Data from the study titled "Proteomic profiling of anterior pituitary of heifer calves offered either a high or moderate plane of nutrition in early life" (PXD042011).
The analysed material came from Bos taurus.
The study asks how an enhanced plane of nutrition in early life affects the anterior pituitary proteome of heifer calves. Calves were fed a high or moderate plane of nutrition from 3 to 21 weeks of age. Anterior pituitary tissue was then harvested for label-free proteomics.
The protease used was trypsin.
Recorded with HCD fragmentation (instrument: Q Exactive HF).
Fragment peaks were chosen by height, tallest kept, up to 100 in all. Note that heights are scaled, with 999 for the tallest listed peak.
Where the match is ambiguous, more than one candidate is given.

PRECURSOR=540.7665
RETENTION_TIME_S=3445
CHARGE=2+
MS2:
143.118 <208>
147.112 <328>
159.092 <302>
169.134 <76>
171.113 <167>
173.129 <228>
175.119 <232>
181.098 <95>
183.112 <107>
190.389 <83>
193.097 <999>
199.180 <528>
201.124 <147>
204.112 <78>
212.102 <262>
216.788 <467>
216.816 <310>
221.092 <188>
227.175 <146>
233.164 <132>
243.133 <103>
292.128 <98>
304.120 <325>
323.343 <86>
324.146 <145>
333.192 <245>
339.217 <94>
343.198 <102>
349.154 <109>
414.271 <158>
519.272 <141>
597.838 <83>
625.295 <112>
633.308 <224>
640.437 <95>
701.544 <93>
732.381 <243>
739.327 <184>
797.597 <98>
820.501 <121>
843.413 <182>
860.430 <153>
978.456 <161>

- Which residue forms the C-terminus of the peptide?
  K (lysine).

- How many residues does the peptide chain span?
  8 residues in total.

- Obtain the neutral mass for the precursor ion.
  Neutral mass: 1079.518 Da; formula: (m/z − 1.00728) × 2.

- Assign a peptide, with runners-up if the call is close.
  GYQVNWWK, very strong

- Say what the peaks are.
  147.112 y1
159.092 imm. W
193.097 a2
221.092 b2
333.192 y2
349.154 b3
519.272 y3
633.308 y4
732.381 y5
843.413 y6-NH3
860.430 y6

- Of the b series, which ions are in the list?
  b2 and b3.